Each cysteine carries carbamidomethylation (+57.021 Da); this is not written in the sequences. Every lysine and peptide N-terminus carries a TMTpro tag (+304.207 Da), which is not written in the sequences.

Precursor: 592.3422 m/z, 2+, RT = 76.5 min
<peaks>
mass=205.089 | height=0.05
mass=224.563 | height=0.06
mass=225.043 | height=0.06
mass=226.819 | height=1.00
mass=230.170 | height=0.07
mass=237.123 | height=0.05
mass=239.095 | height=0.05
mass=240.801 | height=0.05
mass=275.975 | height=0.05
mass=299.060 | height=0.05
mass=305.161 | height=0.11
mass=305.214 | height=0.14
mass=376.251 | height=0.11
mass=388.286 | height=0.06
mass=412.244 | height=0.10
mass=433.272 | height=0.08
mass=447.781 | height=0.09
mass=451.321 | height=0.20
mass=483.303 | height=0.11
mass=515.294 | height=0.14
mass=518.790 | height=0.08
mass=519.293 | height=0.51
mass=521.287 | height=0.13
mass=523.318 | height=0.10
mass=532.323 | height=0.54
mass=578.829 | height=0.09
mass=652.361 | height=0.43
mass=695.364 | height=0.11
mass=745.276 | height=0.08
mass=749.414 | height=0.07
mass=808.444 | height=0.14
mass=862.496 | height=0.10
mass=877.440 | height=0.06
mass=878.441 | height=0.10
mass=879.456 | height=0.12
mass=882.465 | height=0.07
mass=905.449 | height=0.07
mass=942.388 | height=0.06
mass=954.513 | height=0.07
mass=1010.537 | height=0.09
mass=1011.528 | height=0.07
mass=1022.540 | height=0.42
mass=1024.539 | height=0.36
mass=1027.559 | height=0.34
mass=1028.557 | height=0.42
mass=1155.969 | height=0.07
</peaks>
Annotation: 532.323 y4; 376.251 b1 +A; 523.318 b2 +F; 652.361 b3 +E; 749.414 b4 +P; 862.496 b5 +L; 305.161 y2-17; 515.294 y4-17; 305.214 tag ion
Candidates, best first:
* AFEPLFR (confidence 95%)
Calculated mass: 1182.6722 Da
Error: -2.0 ppm
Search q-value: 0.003
From protein: Putative hemolysins (hylB, Q6ML51)
Neutral mass: 1182.670 Da
Residues whose order the peaks leave open: F6-R7

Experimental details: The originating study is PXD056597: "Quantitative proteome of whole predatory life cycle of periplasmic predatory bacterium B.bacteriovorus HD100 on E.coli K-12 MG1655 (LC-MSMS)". The sample under study is from Bdellovibrio bacteriovorus HD100. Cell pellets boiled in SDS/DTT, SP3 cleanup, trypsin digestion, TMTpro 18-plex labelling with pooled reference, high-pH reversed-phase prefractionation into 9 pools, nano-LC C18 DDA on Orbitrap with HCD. Sample conditions: strain: HD100 and K-12 MG1655; material: cell pellet; genotype: wild type; medium: Ca/HEPES buffer. Proteins were subjected to digestion with trypsin. The mass spectrometer used for acquisition was Orbitrap Fusion Lumos.